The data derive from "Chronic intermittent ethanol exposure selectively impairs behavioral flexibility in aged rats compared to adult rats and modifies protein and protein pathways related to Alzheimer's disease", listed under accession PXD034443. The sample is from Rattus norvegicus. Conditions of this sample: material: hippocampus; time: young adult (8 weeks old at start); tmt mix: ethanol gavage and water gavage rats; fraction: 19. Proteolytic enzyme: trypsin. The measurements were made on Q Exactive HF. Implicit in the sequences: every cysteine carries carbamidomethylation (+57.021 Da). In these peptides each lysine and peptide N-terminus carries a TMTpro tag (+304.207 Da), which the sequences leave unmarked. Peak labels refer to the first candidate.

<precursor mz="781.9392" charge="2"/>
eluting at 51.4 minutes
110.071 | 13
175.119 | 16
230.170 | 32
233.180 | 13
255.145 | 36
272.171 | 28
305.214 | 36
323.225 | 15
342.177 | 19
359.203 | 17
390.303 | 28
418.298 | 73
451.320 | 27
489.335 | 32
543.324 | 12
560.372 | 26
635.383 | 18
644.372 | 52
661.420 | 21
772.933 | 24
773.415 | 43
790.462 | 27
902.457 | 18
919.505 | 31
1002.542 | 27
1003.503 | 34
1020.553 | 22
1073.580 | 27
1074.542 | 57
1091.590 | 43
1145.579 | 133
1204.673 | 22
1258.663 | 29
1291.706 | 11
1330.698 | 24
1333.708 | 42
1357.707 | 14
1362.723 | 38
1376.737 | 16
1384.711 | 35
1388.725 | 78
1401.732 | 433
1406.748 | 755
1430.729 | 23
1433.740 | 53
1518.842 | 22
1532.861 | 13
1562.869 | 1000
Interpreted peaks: {"y1 +R": 175.119, "y2 +P": 272.171, "y3 +S": 359.203, "y5 +AI": 543.324, "y6 +T": 644.372, "y7 +E": 773.415, "y8 +E": 902.457, "y9 +T": 1003.503, "y10 +A": 1074.542, "y11 +A": 1145.579, "b1 +L": 418.298, "b2 +A": 489.335, "b3 +A": 560.372, "b4 +T": 661.420, "b5 +E": 790.462, "b6 +E": 919.505, "b7 +T": 1020.553, "b8 +A": 1091.590, "b9 +I": 1204.673, "b10 +S": 1291.706, "y2-NH3": 255.145, "y3-NH3": 342.177, "b7-H2O": 1002.542, "b8-H2O": 1073.580, "a1": 390.303, "prec-H2O++": 772.933, "prec": 1562.869, "tag ion": 305.214}
Best candidate: LAATEETAISPR
Confidence in the match: 0.99
Also possible: none
Modified residues: only the fixed ones | Monoisotopic mass: 1561.8636 Da | Mass error: +0.1 ppm | Explained intensity: 53% | Backbone bonds with an ion: 11 of 11 | Residues whose order the peaks leave open: none